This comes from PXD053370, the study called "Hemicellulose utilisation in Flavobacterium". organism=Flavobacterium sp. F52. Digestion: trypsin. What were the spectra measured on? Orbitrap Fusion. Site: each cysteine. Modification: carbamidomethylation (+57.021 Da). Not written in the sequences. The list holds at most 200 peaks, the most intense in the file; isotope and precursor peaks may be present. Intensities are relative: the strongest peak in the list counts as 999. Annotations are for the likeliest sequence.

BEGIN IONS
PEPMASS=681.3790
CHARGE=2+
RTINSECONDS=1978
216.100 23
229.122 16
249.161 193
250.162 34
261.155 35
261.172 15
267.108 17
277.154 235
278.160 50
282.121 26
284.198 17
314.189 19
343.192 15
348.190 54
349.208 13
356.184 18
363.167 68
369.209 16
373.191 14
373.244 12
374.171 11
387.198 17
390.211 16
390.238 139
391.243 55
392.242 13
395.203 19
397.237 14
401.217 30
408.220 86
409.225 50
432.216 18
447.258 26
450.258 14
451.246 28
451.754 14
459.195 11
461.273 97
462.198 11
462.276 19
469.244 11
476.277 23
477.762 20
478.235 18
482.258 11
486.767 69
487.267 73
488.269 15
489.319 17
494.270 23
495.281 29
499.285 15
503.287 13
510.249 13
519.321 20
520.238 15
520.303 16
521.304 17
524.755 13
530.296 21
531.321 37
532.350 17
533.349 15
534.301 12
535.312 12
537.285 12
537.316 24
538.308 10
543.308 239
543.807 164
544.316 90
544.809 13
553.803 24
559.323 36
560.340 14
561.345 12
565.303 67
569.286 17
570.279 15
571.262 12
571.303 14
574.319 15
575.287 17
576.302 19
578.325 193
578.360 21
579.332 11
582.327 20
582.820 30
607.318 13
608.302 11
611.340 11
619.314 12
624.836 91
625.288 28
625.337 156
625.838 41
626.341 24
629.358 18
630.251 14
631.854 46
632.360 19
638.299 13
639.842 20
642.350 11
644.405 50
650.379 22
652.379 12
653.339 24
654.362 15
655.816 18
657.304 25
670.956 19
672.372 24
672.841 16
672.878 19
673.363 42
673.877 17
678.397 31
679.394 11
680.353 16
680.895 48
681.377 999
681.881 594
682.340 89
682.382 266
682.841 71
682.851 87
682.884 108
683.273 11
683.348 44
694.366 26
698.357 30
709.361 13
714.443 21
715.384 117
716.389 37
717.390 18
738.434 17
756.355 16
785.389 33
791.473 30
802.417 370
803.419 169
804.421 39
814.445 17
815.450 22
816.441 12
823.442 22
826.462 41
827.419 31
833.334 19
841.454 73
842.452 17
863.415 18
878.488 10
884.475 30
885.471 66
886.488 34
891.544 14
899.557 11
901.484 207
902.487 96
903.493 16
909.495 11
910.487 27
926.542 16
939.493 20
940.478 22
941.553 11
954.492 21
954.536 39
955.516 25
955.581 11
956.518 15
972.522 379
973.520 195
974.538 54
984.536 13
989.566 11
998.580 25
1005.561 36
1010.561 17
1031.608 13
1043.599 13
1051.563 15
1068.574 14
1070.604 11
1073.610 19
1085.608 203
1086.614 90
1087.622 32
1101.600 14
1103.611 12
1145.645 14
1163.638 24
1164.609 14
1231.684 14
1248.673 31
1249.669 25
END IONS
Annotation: [(681.377, "prec 2+"), (681.881, "prec 2+ 13C"), (972.522, "y9"), (802.417, "y7"), (682.382, "prec 2+ 13C2"), (543.308, "y10 2+"), (277.154, "b2"), (901.484, "y8"), (1085.608, "y10"), (973.520, "y9 13C"), (249.161, "a2"), (578.325, "y5"), (803.419, "y7 13C"), (543.807, "y10 2+ 13C"), (390.238, "b3"), (715.384, "y6"), (682.884, "prec 2+ 13C3"), (461.273, "b4"), (902.487, "y8 13C"), (624.836, "y11 2+"), (1086.614, "y10 13C"), (408.220, "y3"), (487.267, "y9 2+ 13C"), (841.454, "b8"), (486.767, "y9 2+"), (391.243, "b3 13C"), (348.190, "int. YLA"), (278.160, "b2 13C"), (409.225, "y3 13C"), (804.421, "y7 13C2"), (954.536, "b9"), (716.389, "y6 13C"), (261.155, "y2"), (250.162, "a2 13C"), (785.389, "y7-NH3"), (1087.622, "y10 13C2"), (1248.673, "y11"), (698.357, "y6-NH3"), (451.246, "y8 2+"), (447.258, "int. YLAV"), (1249.669, "y11 13C"), (672.372, "prec-H2O 2+"), (823.442, "b8-H2O"), (477.762, "y9-H2O 2+"), (462.276, "b4 13C"), (672.878, "prec-H2O 2+ 13C"), (395.203, "int. AVSH"), (1073.610, "a10"), (629.358, "b6-H2O"), (717.390, "y6 13C2"), (842.452, "b8 13C"), (521.304, "y4"), (532.350, "a5"), (903.493, "y8 13C2"), (390.211, "y3-H2O"), (926.542, "a9"), (560.340, "b5"), (1101.600, "b10"), (1068.574, "y10-NH3"), (534.301, "y10-H2O 2+"), (579.332, "y5 13C")]
Top hit: LYLAVSHGIFNK, probability 99%
PTMs: none
Molecular formula: C65H100N16O16
Intensity explained: 66%
Bonds covered: 10 of 11
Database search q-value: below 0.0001
Precursor neutral mass: 1360.743 Da
Order not shown by the fragments: N11-K12